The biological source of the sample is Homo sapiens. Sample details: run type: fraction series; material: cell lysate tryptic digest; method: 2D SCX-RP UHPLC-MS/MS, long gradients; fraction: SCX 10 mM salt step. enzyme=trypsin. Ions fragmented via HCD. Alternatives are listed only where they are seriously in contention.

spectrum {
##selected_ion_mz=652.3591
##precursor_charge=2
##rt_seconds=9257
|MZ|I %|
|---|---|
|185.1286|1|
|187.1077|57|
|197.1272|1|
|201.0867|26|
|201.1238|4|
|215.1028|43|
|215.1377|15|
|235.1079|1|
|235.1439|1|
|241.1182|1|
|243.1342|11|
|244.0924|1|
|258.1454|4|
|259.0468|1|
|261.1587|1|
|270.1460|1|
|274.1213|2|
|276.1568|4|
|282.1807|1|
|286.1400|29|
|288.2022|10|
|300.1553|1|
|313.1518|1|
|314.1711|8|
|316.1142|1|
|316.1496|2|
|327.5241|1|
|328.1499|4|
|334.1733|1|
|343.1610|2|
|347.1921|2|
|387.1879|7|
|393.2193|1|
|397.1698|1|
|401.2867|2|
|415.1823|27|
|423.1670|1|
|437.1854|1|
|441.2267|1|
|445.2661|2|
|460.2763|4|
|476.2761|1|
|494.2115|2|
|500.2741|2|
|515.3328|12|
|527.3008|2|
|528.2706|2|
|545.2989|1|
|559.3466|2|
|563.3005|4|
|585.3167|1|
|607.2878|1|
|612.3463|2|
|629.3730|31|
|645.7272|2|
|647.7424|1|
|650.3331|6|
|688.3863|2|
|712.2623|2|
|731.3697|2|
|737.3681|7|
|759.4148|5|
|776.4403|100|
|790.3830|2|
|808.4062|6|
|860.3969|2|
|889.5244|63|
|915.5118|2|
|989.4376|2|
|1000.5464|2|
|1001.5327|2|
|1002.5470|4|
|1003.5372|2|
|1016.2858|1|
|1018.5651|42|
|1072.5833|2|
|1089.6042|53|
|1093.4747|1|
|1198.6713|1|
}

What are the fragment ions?
y2 = 288.2022, y3 = 401.2867, y4 = 515.3328, y5 = 629.3730, y6 = 776.4403, y7 = 889.5244, y7(2+) = 445.2661, y8 = 1018.5651, y9 = 1089.6042, b2 = 215.1028, b3 = 286.1400, b4 = 415.1823, b5 = 528.2706, y5-NH3 = 612.3463, y6-NH3 = 759.4148, y8-NH3 = 1001.5327, y9-NH3 = 1072.5833, b4-H2O = 397.1698, a2 = 187.1077, a3 = 258.1454, a4 = 387.1879, a5 = 500.2741, internal AQ(deam) = 201.0867, internal Q(deam)I-CO = 215.1377, internal Q(deam)I = 243.1342, internal IF = 261.1587, internal VAQ(deam) = 300.1553, internal AQ(deam)I = 314.1711

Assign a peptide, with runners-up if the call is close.
DVAQ(deam)IFNNILR, near certain

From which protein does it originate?
Calcium-binding protein 39 (CAB39, Q9Y376), residues 97 to 107.